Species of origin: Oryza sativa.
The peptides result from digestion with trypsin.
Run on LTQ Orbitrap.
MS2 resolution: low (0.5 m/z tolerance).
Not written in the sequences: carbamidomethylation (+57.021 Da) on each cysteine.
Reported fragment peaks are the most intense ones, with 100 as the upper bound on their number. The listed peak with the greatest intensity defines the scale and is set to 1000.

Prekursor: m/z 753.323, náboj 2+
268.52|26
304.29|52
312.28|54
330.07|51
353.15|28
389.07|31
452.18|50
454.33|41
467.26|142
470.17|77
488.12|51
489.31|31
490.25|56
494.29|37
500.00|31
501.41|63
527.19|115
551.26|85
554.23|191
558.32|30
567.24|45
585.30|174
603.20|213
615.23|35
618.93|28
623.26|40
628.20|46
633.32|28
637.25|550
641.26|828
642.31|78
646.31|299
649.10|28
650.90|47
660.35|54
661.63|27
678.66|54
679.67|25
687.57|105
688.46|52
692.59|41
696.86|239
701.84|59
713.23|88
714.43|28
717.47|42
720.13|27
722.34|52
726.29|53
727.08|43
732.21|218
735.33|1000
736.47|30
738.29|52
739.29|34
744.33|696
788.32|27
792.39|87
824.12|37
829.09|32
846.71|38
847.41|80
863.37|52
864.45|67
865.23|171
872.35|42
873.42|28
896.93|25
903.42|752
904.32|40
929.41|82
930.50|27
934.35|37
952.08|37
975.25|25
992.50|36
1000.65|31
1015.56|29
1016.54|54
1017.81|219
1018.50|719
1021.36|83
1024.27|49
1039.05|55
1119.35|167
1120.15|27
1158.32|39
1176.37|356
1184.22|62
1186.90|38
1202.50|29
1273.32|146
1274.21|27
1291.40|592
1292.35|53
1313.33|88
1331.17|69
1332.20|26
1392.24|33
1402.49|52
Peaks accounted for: {"y2 +ER": 304.29, "y3 +Y": 467.26, "y4 +S": 554.23, "y5 +S": 641.26, "y7 +FD": 903.42, "y8 +D": 1018.50, "y9 +T": 1119.35, "y10 +G": 1176.37, "y11 +D": 1291.40, "y11²⁺": 646.31, "y12²⁺ +T": 696.86, "b3 +LTD": 330.07, "b5 +GT": 488.12, "b6 +D": 603.20, "b8 +FD": 865.23, "b11 +SSY": 1202.50, "y5-H2O": 623.26, "y6-H2O": 738.29, "y9-H2O²⁺": 551.26, "y11-H2O": 1273.32, "y11-H2O²⁺": 637.25, "b5-H2O": 470.17, "b6-H2O": 585.30, "b7-H2O": 732.21, "b8-H2O": 847.41, "b9-H2O": 934.35, "b10-H2O": 1021.36, "b12-H2O": 1313.33, "precursor-H2O²⁺": 744.33, "y5+i": 642.31, "y7+i": 904.32, "y11-H2O+i": 1274.21, "y11+i": 1292.35}
Assignment: LTDGTDFDSSYER [0.99]
Modifications: none | Calculated monoisotopic mass: 1504.6318 Da | Share of listed intensity explained: 64% | Bond coverage: 10 of 12 | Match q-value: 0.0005 | From protein: peptidylprolyl isomerase (Os09g0501850, A0A0P0XP30) | Protein's organism: Oryza sativa | Precursor neutral mass: 1504.631 Da | Order taken from the database: F7-D8, E12-R13